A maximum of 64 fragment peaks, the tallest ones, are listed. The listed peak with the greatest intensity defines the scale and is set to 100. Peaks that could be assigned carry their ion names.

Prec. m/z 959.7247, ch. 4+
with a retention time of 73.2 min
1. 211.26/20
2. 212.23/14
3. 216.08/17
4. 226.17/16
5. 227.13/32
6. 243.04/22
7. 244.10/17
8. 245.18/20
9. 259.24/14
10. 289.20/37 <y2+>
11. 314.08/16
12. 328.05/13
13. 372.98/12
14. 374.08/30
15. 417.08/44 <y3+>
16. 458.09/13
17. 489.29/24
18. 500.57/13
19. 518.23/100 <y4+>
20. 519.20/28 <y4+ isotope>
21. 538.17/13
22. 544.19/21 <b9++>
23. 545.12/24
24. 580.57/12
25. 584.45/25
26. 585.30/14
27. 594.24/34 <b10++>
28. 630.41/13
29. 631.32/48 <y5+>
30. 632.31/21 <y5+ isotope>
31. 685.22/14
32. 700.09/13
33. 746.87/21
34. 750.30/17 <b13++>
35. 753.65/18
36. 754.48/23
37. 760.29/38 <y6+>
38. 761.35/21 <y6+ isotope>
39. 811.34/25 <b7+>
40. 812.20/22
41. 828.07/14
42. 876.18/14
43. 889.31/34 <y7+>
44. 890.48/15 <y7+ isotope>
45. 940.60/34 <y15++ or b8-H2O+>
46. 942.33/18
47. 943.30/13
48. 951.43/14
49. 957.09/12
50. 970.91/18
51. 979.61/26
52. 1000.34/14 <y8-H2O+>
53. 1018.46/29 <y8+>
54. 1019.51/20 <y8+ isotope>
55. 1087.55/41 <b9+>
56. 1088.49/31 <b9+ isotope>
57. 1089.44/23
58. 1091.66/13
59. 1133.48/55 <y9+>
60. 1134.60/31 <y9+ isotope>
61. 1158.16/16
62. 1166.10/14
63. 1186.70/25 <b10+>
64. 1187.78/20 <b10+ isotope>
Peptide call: EGLRELLFEVANQLENTPEFPLYDEEELTQNR
Probability: 99%
Mods: none | Elemental formula: C169H259N43O59 | Calculated monoisotopic mass: 3834.8588 Da | Precursor mass error: +2.8 ppm | Bond coverage: 12 of 31 | Protein match: GTPase Obg (obg, P20964) | Position in protein: 315-346 | Neutral mass: 3834.870 Da

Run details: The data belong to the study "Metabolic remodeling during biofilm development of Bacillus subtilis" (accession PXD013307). Organism of origin: Bacillus subtilis subsp. subtilis NCIB 3610 = ATCC 6051 = DSM 10. Recorded for this sample: strain: NCIB 3610; material: pellicle biofilm cells; time: 28 h. Digestion: trypsin. Fragmentation = HCD. Fragment masses are of low resolution, good to about 0.5 m/z.